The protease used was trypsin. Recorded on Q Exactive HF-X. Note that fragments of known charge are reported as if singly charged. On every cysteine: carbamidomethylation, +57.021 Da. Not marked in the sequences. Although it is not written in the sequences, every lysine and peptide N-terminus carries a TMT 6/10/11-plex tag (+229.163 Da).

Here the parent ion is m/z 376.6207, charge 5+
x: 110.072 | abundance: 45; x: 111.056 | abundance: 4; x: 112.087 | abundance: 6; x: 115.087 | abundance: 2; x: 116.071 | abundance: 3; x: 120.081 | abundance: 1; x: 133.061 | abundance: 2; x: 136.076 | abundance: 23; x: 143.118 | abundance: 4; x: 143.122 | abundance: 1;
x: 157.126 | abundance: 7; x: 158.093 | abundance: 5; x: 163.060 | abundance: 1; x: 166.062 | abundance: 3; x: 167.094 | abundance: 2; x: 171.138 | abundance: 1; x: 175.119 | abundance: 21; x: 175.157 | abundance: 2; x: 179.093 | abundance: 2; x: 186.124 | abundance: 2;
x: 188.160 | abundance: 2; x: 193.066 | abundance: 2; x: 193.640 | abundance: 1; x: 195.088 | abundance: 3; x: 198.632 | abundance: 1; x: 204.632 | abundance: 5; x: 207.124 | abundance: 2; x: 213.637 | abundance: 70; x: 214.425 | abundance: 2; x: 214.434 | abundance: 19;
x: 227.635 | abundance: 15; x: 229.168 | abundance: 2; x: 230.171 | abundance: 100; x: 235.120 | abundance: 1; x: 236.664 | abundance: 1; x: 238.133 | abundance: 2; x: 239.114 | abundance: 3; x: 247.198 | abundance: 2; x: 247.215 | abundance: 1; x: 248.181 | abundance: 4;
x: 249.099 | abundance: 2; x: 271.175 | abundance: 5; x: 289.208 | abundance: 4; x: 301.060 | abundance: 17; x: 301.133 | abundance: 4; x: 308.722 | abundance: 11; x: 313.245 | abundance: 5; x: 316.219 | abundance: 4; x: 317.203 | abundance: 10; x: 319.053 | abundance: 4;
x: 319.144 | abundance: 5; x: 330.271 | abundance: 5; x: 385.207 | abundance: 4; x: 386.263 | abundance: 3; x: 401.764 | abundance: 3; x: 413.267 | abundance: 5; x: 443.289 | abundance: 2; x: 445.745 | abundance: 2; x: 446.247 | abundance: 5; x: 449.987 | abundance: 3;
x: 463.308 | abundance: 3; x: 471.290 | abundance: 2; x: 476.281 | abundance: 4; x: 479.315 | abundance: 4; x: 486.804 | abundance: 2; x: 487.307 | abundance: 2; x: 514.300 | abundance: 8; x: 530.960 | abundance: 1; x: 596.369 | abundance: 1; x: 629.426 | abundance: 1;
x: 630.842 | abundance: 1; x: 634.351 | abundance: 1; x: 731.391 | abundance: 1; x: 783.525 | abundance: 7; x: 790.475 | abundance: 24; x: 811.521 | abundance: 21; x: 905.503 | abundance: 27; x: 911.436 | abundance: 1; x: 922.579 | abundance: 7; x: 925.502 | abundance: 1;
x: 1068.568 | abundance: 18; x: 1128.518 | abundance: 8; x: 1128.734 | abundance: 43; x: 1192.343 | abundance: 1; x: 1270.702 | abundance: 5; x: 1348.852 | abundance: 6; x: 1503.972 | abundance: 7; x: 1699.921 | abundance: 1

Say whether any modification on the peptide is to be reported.
No, none to report.

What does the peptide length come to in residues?
It has 10 residues.

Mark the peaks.
y(1) 175.119; y(5) 790.475; y(6) 905.503; y(7) 1068.568; b(1) 317.203; b(2)++ 227.635; b(3) 811.521; y(1)-NH3 158.093; a(1) 289.208; a(3) 783.525; H immonium 110.072; R-NH3 immonium 112.087; Y immonium 136.076; tag ion 230.171

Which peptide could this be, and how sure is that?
{"SHKYDSKGNR": "99%"}

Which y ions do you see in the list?
y1, y5, y6 and y7.